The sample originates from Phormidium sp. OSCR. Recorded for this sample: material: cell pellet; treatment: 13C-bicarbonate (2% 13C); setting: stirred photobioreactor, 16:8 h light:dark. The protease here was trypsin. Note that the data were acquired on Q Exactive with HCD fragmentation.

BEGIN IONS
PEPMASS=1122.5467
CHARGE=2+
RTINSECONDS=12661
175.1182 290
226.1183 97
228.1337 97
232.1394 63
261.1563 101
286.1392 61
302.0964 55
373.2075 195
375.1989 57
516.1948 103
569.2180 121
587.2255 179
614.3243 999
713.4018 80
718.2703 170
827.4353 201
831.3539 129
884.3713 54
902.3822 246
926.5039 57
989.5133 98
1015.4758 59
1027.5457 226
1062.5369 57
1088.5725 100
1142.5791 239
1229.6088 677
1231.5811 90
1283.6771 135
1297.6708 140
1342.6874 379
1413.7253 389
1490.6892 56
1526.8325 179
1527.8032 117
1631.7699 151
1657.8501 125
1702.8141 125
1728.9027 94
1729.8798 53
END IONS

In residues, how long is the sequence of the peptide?
Length: 22 residues.

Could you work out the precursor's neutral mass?
Mass (neutral) 2243.079 Da, computed as (m/z − 1.00728) × 2.

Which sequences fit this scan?
N(+0.98)GEDVAMLAISDTVNVPAAAER
Reliability: 98%

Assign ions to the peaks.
{"175.1182": "y1", "286.1392": "internal-DVA", "302.0964": "b3", "375.1989": "y3", "516.1948": "b5", "569.2180": "b6-H2O", "587.2255": "b6", "614.3243": "y6", "713.4018": "y7", "718.2703": "b7", "827.4353": "y8", "831.3539": "b8", "884.3713": "b9-H2O", "902.3822": "b9", "926.5039": "y9", "1015.4758": "b10", "1027.5457": "y10", "1142.5791": "y11", "1229.6088": "y12", "1342.6874": "y13", "1413.7253": "y14", "1526.8325": "y15", "1657.8501": "y16", "1728.9027": "y17"}

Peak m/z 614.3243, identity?
It is y6 at m/z 614.3243: the last 6 residues (PAAAER), charge 1+.

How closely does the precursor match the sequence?
That is an error of +2.2 ppm, since the calculated m/z is 1122.5443.

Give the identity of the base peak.
Identity of m/z 614.3243: y6 - the last 6 residues (PAAAER), charge 1+.